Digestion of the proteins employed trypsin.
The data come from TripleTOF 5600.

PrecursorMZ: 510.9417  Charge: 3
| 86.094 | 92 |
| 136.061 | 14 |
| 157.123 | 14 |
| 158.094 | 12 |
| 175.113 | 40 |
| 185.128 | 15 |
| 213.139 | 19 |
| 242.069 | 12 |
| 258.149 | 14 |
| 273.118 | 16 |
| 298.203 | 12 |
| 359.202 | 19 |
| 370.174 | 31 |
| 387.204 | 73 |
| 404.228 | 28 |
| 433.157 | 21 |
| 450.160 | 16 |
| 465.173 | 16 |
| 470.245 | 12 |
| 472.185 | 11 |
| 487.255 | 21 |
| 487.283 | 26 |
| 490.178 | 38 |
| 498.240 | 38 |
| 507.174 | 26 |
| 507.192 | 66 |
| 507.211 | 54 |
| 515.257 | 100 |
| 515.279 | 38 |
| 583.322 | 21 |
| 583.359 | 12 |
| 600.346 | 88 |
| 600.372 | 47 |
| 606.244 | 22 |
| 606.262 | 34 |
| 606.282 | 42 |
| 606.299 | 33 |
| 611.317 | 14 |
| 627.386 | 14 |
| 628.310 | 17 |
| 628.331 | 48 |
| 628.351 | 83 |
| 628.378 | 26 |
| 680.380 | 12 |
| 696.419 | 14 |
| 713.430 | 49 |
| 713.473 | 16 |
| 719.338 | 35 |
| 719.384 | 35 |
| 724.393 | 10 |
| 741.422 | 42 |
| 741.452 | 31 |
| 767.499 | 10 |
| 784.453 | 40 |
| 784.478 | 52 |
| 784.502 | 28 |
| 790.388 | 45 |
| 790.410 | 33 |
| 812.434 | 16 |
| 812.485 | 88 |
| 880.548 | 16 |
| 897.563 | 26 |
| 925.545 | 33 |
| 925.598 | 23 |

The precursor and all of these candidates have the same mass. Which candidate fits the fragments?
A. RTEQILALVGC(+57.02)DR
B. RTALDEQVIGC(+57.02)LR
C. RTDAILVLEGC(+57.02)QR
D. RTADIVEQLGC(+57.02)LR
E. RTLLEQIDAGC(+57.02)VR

RTEQILALVGC(+57.02)DR, listed as A.

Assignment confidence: 99%
Fragment annotation: imm L/I = 86.094 | y1-NH3 = 158.094 | internal LA = 185.128 | y2-NH3 = 273.118 | a3 = 359.202 | b3-NH3 = 370.174 | b3 = 387.204 | y3-NH3 = 433.157 | y4-NH3 = 490.178 | b4-NH3 = 498.240 | y4 = 507.192 | b4 = 515.257 | a5 = 600.346 | y5 = 606.262 | b5-NH3 = 611.317 | y11-H2O²⁺ = 628.331 | b5 = 628.351 | a6 = 713.430 | y6 = 719.338 | b6-NH3 = 724.393 | b6 = 741.422 | y7 = 790.388 | b8 = 925.545